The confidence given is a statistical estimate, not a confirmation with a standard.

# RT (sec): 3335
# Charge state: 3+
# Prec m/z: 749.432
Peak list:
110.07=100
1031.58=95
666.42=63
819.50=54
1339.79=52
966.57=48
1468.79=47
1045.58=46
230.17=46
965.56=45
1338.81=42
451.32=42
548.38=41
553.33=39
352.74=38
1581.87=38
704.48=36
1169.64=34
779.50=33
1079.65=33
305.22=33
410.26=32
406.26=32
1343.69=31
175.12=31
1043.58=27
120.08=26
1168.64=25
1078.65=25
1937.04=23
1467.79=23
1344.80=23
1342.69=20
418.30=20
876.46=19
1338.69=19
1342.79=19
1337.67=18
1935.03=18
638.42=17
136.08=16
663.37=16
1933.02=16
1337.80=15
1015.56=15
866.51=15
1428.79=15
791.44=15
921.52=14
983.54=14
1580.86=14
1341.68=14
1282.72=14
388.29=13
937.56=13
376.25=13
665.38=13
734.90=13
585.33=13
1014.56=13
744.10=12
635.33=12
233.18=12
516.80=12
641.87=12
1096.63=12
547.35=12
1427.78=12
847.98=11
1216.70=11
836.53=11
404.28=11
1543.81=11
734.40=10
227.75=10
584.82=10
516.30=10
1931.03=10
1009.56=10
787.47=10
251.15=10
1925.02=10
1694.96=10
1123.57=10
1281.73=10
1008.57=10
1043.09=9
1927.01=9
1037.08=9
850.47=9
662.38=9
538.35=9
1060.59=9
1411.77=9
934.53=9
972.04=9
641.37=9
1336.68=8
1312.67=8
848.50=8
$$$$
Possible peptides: {"(tmtpro)-TFIIGELHPDDRPK(tmtpro)": "99%"}
Mods: a TMTpro tag on the N-terminus and a TMTpro tag on K14
Chemical formula: C90[13C]14H166N22[15N]4O28
Monoisotopic mass: 2245.2716 Da
Explained intensity: 52%
Cleavages seen: 13 of 13
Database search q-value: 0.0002
From protein: Cytochrome b5 (CYB5A, P00167)
Location: 78-91
Precursor neutral mass: 2245.274 Da
Order taken from the database: none
Peaks accounted for: y1 (451.32) | y2 (548.38) | y3 (704.48) | y3^2 (352.74) | y4 (819.50) | y4^2 (410.26) | y5 (934.53) | y6 (1031.58) | y6^2 (516.30) | y7 (1168.64) | y7^2 (584.82) | y8 (1281.73) | y8^2 (641.37) | y10 (1467.79) | y10^2 (734.40) | y11 (1580.86) | b1 (406.26) | b2 (553.33) | b3 (666.42) | b4 (779.50) | b5 (836.53) | b6 (965.56) | b7 (1078.65) | b10 (1427.78) | y6-NH3 (1014.56) | a3 (638.42) | internal-LH (251.15) | imm. H (110.07) | imm. F (120.08) | tag ion (305.22) | y6^2+i (516.80) | y7^2+i (585.33) | y8^2+i (641.87) | y10^2+i (734.90) | b6+i (966.57) | y6-NH3+i (1015.56) | b7+i (1079.65) | y7+i (1169.64) | y8+i (1282.72) | b10+i (1428.79)

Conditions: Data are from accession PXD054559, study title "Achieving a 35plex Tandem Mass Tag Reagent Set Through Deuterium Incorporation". Species of origin: Homo sapiens. Sample conditions: material: cells. Protease for the digest: trypsin. Spectra were acquired by HCD fragmentation.